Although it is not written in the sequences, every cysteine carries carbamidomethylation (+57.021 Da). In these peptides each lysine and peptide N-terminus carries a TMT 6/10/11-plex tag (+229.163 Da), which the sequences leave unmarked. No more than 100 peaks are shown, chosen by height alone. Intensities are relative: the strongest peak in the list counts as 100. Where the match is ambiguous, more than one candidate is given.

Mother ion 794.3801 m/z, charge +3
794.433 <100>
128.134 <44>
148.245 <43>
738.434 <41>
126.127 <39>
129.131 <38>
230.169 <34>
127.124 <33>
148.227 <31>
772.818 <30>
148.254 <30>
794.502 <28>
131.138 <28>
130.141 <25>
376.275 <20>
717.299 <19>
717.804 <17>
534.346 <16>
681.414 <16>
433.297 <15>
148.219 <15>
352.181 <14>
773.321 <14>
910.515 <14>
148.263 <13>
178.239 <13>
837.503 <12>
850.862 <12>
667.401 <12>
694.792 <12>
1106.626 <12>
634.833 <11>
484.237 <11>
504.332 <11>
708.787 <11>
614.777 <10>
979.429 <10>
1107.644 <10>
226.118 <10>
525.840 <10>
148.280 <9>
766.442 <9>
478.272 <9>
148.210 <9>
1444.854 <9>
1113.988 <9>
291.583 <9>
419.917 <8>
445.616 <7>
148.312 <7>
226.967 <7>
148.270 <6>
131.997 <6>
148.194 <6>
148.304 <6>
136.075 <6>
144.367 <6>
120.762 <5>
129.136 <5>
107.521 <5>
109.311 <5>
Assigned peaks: 376.275 y1 +K, 433.297 y2 +G, 534.346 y3 +T, 681.414 y4 +F, 738.434 y5 +G, 837.503 y6 +V, 352.181 b4++, 708.787 b9++, 772.818 b10++ +Q, 850.862 b12++ +VG, 136.075 imm. Y, 230.169 intact tag, 126.127 tag reporter, 127.124 tag reporter, 128.134 tag reporter, 129.131 tag reporter, 129.136 tag reporter, 130.141 tag reporter, 131.138 tag reporter, 773.321 b10++ iso1
Putative peptide: SRDDYECTCQVGFTGK
Est. probability: 0.99
Precursor mass error: -0.4 ppm | Matched intensity: 44% | Species: Felis catus | Measured neutral mass: 2380.118 Da

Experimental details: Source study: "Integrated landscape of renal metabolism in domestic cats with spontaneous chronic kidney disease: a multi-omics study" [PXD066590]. Species sampled: Felis catus. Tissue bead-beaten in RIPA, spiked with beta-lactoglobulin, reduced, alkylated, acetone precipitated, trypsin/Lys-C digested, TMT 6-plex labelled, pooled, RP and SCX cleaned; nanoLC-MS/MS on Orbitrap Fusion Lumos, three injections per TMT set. Digestion protease: trypsin. The instrument used was Orbitrap Fusion Lumos.